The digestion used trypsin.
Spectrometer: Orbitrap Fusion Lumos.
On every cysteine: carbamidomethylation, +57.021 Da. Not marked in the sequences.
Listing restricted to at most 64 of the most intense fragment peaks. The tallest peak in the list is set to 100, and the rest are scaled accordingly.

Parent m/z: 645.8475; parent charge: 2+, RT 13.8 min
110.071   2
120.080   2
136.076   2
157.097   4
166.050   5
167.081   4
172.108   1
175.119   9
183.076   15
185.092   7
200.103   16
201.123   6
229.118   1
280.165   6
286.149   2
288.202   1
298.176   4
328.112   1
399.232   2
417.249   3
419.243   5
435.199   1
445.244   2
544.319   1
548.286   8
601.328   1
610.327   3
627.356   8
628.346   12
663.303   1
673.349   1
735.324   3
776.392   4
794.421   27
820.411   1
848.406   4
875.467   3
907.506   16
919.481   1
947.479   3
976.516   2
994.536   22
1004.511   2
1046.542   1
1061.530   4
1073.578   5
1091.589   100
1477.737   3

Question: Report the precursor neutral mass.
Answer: Applying (m/z − 1.00728) × 2 yields 1289.680 Da.

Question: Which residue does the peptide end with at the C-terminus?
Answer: Arginine, R.

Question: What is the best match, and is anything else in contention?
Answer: {"AQPSLFVEMLR": "99%"}

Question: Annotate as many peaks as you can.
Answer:
175.119  y1
288.202  y2
419.243  y3
548.286  y4
794.421  y6
907.506  y7
994.536  y8
1091.589  y9
610.327  y10^2+
200.103  b2
1073.578  y9-18
601.328  y10-18^2+
183.076  b2-17
172.108  a2
157.097  int PS-28
167.081  int PS-18
185.092  int PS
201.123  int SL
229.118  int VE
280.165  int PSL-18
298.176  int PSL
445.244  int PSLF
673.349  int PSLFVE
120.080  immonium F

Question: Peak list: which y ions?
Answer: y1, y2, y3, y4, y6, y7, y8, y9 and y10.